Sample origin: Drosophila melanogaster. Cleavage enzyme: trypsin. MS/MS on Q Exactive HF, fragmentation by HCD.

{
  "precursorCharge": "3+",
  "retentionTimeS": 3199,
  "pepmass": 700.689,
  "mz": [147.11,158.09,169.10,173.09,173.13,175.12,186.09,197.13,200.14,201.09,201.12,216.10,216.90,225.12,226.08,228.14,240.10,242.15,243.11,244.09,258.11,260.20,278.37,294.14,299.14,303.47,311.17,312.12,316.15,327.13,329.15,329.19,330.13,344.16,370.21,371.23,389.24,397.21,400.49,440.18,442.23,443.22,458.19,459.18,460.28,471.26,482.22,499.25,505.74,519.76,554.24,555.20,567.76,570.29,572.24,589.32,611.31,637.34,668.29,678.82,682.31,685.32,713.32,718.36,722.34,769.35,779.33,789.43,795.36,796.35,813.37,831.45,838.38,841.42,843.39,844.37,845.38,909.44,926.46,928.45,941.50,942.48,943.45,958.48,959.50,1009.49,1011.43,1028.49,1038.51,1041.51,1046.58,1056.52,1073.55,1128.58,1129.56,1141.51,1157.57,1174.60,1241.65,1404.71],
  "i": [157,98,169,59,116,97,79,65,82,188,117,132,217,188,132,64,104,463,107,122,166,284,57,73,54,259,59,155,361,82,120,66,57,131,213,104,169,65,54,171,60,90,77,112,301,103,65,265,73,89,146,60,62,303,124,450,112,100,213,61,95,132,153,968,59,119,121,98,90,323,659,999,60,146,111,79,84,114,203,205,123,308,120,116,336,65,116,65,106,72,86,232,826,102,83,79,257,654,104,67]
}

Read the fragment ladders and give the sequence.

Neutral precursor mass: 2099.045 Da, from m/z 700.689 at charge 3+.

y ladder, starting at 19.018 for water plus a proton, read from the C-terminus:
y1 147.11: +128.09 = K
y2 260.20: +113.09 = L/I
y3 389.24: +129.04 = E
y4 460.28: +71.04 = A
y5 589.32: +129.04 = E
y6 718.36: +129.04 = E
y7 831.45: +113.09 = L/I
y8 959.50: +128.05 = Q
y9 1073.55: +114.05 = N
y10 1174.60: +101.05 = T
MH+ exceeds the last y ion by 925.45, corresponding to residues left unassigned

b fragments, read from the N-terminus, starting with one proton (1.007):
b2 242.15: +241.14 = a gap consistent with L/I + Q
b3 370.21: +128.06 = Q
b4 499.25: +129.04 = E
b5 570.29: +71.04 = A
b7 813.37: +243.08 = a gap consistent with D + Q, or E + N
b8 926.46: +113.09 = L/I

Result: [gap 241.14]QEA[gap 243.08]LTNQLEEAELK, incomplete where a mass is shown. L is written for L/I.

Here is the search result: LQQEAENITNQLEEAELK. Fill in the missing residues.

241.14 Da is LQ, whose residues add up to 241.143.
243.08 Da is EN, whose residues add up to 243.086.
The peptide's calculated mass is 2099.038 Da.

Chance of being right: 0.99
Assignments:
y1	147.11
internal EA-CO	173.09
internal NI-CO	200.14
internal EA	201.09
internal TN	216.10
b2-NH3	225.12
internal EN-H2O	226.08
internal NI	228.14
internal QE-H2O	240.10
b2	242.15
internal NQ	243.11
internal EN	244.09
internal QE	258.11
y2	260.20
internal NIT-H2O	311.17
internal EAE-H2O	312.12
internal QEA	329.15
internal NIT	329.19
internal EAE	330.13
internal TNQ	344.16
b3	370.21
y3-H2O	371.23
y3	389.24
internal LEEA	443.22
internal QEAE	458.19
internal EEAE	459.18
y4	460.28
y8-H2O++	471.26
b4-NH3	482.22
b4	499.25
b5	570.29
y5	589.32
b6-NH3	682.31
y6	718.36
b7-H2O	795.36
b7-NH3	796.35
b7	813.37
y7	831.45
b8-NH3	909.44
b8	926.46
y8-H2O	941.50
y8-NH3	942.48
y8	959.50
b9-H2O	1009.49
y9-NH3	1056.52
y9	1073.55
y10-NH3	1157.57
y10	1174.60